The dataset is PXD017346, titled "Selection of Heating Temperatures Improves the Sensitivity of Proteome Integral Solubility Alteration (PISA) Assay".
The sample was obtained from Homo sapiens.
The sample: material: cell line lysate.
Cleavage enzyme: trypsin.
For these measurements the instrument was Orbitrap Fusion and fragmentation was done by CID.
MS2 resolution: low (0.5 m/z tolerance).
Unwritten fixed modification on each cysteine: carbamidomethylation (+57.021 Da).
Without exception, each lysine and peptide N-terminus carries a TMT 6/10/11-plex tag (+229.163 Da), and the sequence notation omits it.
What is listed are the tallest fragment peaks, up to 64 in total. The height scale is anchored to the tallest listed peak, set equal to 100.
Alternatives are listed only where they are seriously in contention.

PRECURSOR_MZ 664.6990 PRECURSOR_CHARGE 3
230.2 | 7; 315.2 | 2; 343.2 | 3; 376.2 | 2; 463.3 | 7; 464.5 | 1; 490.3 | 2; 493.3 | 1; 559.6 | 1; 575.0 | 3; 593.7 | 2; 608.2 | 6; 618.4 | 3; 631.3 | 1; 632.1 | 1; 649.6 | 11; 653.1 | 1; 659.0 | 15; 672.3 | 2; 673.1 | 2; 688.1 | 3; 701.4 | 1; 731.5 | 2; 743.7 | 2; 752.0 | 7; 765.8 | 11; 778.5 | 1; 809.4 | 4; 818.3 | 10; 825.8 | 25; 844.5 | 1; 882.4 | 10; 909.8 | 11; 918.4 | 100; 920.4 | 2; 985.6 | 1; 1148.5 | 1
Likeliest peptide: IFQILYANEGESK, carrying a sodium ion in place of a proton (+21.982 Da) at an undetermined site
Assignment confidence: 0.90
Alternative assignments: none close
Source protein: Rho-associated protein kinase 2 (ROCK2, O75116); Protein positions: 1227-1239; Species: Homo sapiens
Explained peaks: 376.2 (y1+); 463.3 (y2+); 1148.5 (y8+); 575.0 (y8++); 688.1 (y10++); 752.0 (y11++); 825.8 (y12++); 343.2 (b1+); 490.3 (b2+); 618.4 (b3+); 731.5 (b4+); 844.5 (b5+); 765.8 (b11++); 809.4 (b12++); 315.2 (a1+); 659.0 (precursor-H2O+++); 464.5 (y2+ isotope)